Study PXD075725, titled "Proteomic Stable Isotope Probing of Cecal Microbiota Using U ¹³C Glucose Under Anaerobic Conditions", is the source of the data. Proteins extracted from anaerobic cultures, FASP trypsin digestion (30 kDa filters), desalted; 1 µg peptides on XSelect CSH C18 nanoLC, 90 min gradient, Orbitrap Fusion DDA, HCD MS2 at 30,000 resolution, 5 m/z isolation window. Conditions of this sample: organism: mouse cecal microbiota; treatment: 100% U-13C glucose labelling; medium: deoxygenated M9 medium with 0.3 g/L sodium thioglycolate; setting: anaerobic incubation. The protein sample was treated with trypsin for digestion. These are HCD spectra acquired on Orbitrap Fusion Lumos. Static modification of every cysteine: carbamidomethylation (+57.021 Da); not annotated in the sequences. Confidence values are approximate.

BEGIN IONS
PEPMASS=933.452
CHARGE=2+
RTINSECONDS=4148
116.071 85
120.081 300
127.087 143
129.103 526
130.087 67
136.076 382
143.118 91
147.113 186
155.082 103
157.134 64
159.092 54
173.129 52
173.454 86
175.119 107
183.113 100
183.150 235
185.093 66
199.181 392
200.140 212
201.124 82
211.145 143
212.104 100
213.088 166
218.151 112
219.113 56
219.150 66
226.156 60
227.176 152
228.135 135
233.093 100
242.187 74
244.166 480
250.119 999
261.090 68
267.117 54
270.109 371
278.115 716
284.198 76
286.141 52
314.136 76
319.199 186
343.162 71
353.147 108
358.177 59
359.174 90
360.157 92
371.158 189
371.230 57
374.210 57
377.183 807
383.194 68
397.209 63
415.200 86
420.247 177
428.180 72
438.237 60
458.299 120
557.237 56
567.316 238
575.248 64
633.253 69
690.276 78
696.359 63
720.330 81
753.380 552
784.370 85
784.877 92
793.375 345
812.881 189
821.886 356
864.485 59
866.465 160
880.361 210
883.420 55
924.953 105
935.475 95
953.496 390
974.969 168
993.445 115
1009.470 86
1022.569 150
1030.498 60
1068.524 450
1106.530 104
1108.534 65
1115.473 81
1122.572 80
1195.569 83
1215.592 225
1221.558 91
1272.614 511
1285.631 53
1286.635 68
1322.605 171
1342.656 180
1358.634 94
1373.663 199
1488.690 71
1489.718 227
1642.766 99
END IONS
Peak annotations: [(116.071, "y1 +P"), (244.166, "y2 +K"), (864.485, "y8"), (1122.572, "y10 +EE"), (1285.631, "y11 +Y"), (1342.656, "y12 +G"), (1489.718, "y13 +F"), (278.115, "b2 +NY"), (377.183, "b3 +V"), (226.156, "y2-H2O"), (261.090, "b2-NH3"), (359.174, "b3-H2O"), (360.157, "b3-NH3"), (250.119, "a2"), (371.230, "int(GSLI)"), (120.081, "immonium F"), (136.076, "immonium Y"), (1286.635, "y11 M+1")]
Possible sequences:
* NYVFGYEESYGSLIKP, probability 99%
Modifications: none | Elemental formula: C88H124N18O27 | Calculated mass: 1864.8883 Da | Bonds covered: 8 of 15 | Precursor neutral mass: 1864.889 Da | Peptide ends: one end was not made by the enzyme